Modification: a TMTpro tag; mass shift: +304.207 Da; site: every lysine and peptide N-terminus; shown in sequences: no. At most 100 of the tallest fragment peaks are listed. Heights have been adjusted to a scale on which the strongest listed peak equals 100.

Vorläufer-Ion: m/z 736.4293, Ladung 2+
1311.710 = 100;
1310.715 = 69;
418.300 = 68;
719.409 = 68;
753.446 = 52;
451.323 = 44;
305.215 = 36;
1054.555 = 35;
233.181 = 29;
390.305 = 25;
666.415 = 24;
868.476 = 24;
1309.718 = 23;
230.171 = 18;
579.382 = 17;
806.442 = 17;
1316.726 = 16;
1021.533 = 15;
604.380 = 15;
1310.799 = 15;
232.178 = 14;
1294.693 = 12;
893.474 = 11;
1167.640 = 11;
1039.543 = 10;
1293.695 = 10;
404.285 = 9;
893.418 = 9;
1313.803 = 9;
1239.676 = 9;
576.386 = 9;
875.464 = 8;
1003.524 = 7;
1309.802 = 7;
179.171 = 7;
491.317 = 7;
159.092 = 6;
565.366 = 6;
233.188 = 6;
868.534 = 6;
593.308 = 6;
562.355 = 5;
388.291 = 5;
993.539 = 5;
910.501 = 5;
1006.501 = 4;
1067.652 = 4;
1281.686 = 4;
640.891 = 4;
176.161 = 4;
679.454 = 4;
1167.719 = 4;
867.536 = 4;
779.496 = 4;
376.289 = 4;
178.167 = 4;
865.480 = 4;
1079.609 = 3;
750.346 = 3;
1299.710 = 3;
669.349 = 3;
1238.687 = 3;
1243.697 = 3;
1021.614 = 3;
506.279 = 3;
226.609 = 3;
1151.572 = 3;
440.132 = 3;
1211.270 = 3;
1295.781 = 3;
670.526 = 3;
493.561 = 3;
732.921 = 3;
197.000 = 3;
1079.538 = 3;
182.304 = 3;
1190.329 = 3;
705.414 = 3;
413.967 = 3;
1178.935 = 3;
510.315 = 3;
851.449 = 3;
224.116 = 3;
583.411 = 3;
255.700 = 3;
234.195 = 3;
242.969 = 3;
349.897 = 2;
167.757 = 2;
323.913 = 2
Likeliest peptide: LWDSSQK
Confidence: 50%
Competing matches: IWDSSQK, 50%
Neutral mass: 1470.844 Da
Ion assignments for the leading candidate: 159.092 W immonium, 305.215 intact tag, 390.305 a_1, 418.300 b_1, 451.323 y_1, 562.355 y_2-NH3, 576.386 a_2, 579.382 y_2, 604.380 b_2, 666.415 y_3, 719.409 b_3, 753.446 y_4, 806.442 b_4, 851.449 y_5-NH3, 865.480 a_5, 868.476 y_5, 875.464 b_5-H2O, 893.474 b_5, 993.539 a_6, 1003.524 b_6-H2O, 1021.533 b_6, 1054.555 y_6

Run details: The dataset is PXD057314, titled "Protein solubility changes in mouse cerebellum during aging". Source organism: Mus musculus. The sample: run type: fraction series; material: cerebellum; fraction: 20. Protease: trypsin. Fragmentation: HCD; instrument: Orbitrap Exploris 480.